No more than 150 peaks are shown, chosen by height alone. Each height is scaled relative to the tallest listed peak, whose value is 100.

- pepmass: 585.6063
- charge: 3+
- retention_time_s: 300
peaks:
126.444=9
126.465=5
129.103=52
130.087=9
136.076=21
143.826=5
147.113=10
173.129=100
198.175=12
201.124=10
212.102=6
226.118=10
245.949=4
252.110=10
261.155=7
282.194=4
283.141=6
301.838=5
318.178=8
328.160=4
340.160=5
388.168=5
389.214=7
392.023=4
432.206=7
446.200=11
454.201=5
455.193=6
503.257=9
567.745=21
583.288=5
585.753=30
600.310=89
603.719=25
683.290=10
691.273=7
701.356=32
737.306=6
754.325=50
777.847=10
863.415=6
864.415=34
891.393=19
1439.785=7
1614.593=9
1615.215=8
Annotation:
| m/z | ion |
|---|---|
| 129.103 | y1-H2O |
| 130.087 | y1-NH3 |
| 136.076 | Imm-Y |
| 147.113 | y1 |
| 173.129 | a2 |
| 201.124 | b2 |
| 212.102 | internal PN |
| 252.110 | internal NH |
| 261.155 | y2 |
| 283.141 | internal PNA |
| 318.178 | y3 |
| 340.160 | internal PNAG |
| 389.214 | y4 |
| 446.200 | b8++ |
| 454.201 | internal PNAGN |
| 503.257 | y5 |
| 583.288 | y6-NH3 |
| 600.310 | y6 |
| 683.290 | b6 |
| 701.356 | y7 |
| 737.306 | b7-NH3 |
| 754.325 | b7 |
| 777.847 | y14++ |
| 864.415 | y8 |
| 891.393 | b8 |
Hits: {"SINHC[+57.0215]AAHYTPNAGNK": 0.99}
Mods: carbamidomethylation on C5 | Calculated mass: 1753.7955 Da | Precursor error: +0.9 ppm | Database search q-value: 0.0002 | Taxon: Sordaria macrospora | Order not fixed by the main ion series: S1-I2, N3-A6

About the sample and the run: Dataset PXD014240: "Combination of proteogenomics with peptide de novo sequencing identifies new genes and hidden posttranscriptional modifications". The biological source of the sample is Sordaria macrospora. Recorded for this sample: strain: R19027 (wild type); genotype: wild type; genome: PRJNA391581; material: mycelium; time: 7 days; medium: BMM liquid medium; method: trypsin digestion, pH 8. Protease used: trypsin.